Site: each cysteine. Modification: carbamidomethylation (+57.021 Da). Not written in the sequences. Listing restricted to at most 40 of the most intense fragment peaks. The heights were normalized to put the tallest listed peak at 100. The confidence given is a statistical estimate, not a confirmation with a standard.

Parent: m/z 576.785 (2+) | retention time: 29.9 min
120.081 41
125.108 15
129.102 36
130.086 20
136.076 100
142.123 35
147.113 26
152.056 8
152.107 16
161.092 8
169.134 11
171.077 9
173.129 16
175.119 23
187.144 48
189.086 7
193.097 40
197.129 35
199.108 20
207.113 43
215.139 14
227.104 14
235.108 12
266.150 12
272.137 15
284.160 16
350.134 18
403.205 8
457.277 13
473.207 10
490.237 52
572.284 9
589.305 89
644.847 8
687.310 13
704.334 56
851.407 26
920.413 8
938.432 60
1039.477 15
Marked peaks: 175.119 (y(1)+ +R); 403.205 (y(3)+ +NN); 490.237 (y(4)+ +S); 589.305 (y(5)+ +V); 704.334 (y(6)+ +D); 851.407 (y(7)+ +F); 938.432 (y(8)+ +S); 1039.477 (y(9)+ +T); 215.139 (b(2)+ +LT); 272.137 (y(2)-NH3+); 473.207 (y(4)-NH3+); 572.284 (y(5)-NH3+); 687.310 (y(6)-NH3+); 197.129 (b(2)-H2O+); 284.160 (b(3)-H2O+); 187.144 (a(2)+); 161.092 (internal-TS-CO); 171.077 (internal-TS-H2O); 189.086 (internal-TS); 207.113 (internal-SF-CO); 235.108 (internal-SF); 350.134 (internal-SFD); 120.081 (imm. F)
Sequence: LTSFDVSNNR
Certainty: 0.99
Not ruled out: none found
Calculated monoisotopic mass: 1151.5571 Da
Matched intensity: 61%
Bonds covered: 8 of 9
Measured neutral mass: 1151.555 Da
Order not shown by the fragments: none

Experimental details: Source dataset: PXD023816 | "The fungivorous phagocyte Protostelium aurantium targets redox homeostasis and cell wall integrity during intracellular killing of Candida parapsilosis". The study's record names Lodderomyces parapsilosis and Planoprotostelium fungivorum. Sample conditions: material: amoeba trophozoite cytoplasmic granules; medium: 2 mM phosphate buffer with Candida parapsilosis as food; extract: 2% acetic acid extract of membrane pellet, 10 kDa concentrated. Proteins were subjected to digestion with trypsin. These spectra were measured on Q Exactive HF.